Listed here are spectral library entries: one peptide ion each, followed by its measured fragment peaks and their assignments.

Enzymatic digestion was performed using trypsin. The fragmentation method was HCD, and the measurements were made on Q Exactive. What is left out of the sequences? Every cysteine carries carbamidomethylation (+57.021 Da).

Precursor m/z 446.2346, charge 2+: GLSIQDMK
Mz 143.118 Int 100 = a2, Mz 86.097 Int 80 = imm L/I, Mz 721.355 Int 44 = y6, Mz 173.129 Int 25 = int(LS-CO), Mz 171.113 Int 23 = b2, Mz 72.082 Int 23
Mz 635.351 Int 17, Mz 278.154 Int 17 = y2, Mz 120.081 Int 16, Mz 521.238 Int 14 = y4, Mz 147.113 Int 12 = y1, Mz 590.326 Int 10
Mz 129.103 Int 10 = y1-H2O, Mz 634.323 Int 8 = y5, Mz 794.416 Int 8, Mz 393.181 Int 8 = y3, Mz 201.124 Int 7 = int(LS), Mz 258.145 Int 7 = b3
Mz 444.209 Int 7 = int(SIQD), Mz 70.066 Int 6, Mz 504.213 Int 6 = y4-NH3, Mz 244.093 Int 5 = int(QD), Mz 96.873 Int 5, Mz 374.240 Int 5
Mz 136.076 Int 5, Mz 175.119 Int 5, Mz 503.289 Int 5, Mz 84.082 Int 5 = imm K-NH3, Mz 503.238 Int 5, Mz 437.229 Int 5 = precursor-H2O(2+)
Mz 690.364 Int 4, Mz 130.087 Int 4 = y1-NH3, Mz 390.211 Int 4, Mz 521.310 Int 4, Mz 737.395 Int 4, Mz 218.150 Int 4
Mz 240.134 Int 4 = b3-H2O, Mz 325.224 Int 4, Mz 145.061 Int 3, Mz 157.097 Int 3, Mz 618.324 Int 3, Mz 428.253 Int 3
Mz 117.066 Int 3, Mz 182.082 Int 3, Mz 748.433 Int 3, Mz 319.140 Int 3, Mz 283.111 Int 3, Mz 244.165 Int 2
Mz 260.197 Int 2, Mz 80.151 Int 2, Mz 200.140 Int 2, Mz 360.029 Int 2, Mz 87.056 Int 2, Mz 461.252 Int 2
Mz 101.071 Int 2 = imm Q, Mz 155.118 Int 2, Mz 228.133 Int 2, Mz 583.294 Int 2, Mz 266.172 Int 2, Mz 582.791 Int 2
Mz 74.061 Int 2, Mz 689.361 Int 2, Mz 84.045 Int 2 = imm Q-NH3, Mz 104.053 Int 2 = imm M
Probability: 0.99